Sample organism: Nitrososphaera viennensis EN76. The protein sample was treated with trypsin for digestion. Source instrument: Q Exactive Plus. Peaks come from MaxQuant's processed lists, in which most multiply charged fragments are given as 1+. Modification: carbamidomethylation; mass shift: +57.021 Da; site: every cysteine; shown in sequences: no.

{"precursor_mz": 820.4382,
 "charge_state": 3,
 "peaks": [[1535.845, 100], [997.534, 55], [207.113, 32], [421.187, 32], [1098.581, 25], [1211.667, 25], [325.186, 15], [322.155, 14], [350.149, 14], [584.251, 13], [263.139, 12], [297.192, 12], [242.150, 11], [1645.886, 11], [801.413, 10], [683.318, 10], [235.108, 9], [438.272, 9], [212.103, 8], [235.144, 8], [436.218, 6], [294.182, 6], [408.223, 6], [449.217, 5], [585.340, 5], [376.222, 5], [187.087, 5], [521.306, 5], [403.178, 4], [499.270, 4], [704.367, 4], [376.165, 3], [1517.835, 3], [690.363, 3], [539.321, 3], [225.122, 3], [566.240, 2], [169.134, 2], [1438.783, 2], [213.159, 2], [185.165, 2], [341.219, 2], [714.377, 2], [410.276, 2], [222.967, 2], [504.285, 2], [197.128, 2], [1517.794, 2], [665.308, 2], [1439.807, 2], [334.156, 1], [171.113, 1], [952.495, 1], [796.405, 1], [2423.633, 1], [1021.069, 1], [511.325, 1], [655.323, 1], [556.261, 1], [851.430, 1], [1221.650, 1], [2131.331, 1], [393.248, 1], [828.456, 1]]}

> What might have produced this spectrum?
{"SFWYVLQPGGILTPVSEYKFK": "99%"}

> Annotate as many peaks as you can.
169.134 int PV-28, 171.113 int GI, 185.165 int VL-28, 197.128 int PV, 207.113 a2, 212.103 int PGG, 213.159 int VL, 235.108 b2, 235.144 int YV-28, 242.150 int LQ, 263.139 int YV, 294.182 y2, 322.155 int WY-28, 325.186 int PGGI, 334.156 int FW, 341.219 int VLQ, 350.149 int WY, 376.222 int YVL, 403.178 b3-18, 421.187 b3, 438.272 int VLQP, 449.217 int WYV, 499.270 y8(2+), 504.285 int YVLQ, 539.321 int PGGILT, 566.240 b4-18, 584.251 b4, 585.340 y4, 655.323 a5, 665.308 b5-18, 683.318 b5, 714.377 y5, 796.405 b6, 801.413 y6, 997.534 y8, 1098.581 y9, 1211.667 y10, 1438.783 y13, 1517.835 y14-18, 1535.845 y14, 1645.886 y15-18

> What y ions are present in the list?
y2, y4, y5, y6, y8, y9, y10, y13 and y14.

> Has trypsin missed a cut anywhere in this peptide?
Total missed: 1 (after K19).

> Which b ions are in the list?
b2, b3, b4, b5 and b6.

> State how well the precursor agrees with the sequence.
Calculated m/z 820.4385 implies an error of -0.4 ppm.